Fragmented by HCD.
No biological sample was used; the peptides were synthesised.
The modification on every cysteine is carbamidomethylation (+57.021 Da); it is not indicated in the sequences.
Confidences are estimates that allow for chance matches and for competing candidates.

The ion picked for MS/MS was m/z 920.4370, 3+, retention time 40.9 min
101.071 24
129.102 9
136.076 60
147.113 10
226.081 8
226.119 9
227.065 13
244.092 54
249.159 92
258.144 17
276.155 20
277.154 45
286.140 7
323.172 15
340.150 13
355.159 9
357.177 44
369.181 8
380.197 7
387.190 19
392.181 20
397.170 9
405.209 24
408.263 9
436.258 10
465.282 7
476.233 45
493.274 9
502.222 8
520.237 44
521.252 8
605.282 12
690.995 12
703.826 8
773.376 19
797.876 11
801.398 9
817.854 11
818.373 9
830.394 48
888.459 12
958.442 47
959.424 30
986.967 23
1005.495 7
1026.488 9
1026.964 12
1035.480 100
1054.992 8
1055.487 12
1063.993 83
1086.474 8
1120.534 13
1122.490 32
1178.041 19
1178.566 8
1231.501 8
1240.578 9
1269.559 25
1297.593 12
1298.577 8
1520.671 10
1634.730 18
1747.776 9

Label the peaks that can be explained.
y1 147.113, y2 276.155, y4 476.233, y5 605.282, y7 773.376, y7²⁺ 387.190, y8 830.394, y9 959.424, y10 1122.490, y11 1269.559, y12²⁺ 703.826, y14 1520.671, y15 1634.730, y15²⁺ 817.854, y16 1747.776, y18²⁺ 958.442, y19²⁺ 986.967, y20²⁺ 1035.480, y21²⁺ 1063.993, y22²⁺ 1120.534, b2 277.154, b3 405.209, b4 520.237, b23²⁺ 1178.041, y1-H2O 129.102, y2-H2O 258.144, y20-H2O²⁺ 1026.488, y20-NH3²⁺ 1026.964, y21-H2O²⁺ 1054.992, y21-NH3²⁺ 1055.487, b4-H2O 502.222, b25-NH3²⁺ 1298.577, a2 249.159, int(GPA) 226.119, int(QD) 244.092, int(DLG) 286.140, int(PGPA) 323.172, int(EGPA) 355.159, int(LQD) 357.177, int(PGPAL) 436.258, Imm-Q 101.071, Imm-Y 136.076

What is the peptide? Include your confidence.
YLQDLGPGPALNGGHFYEGPAEAEEK 0.99

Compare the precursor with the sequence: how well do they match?
The calculated m/z equals 920.4364; accordingly, the error equals +0.6 ppm.

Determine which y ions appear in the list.
y1, y2, y4, y5, y7, y8, y9, y10, y11, y12, y14, y15, y16, y18, y19, y20, y21 and y22.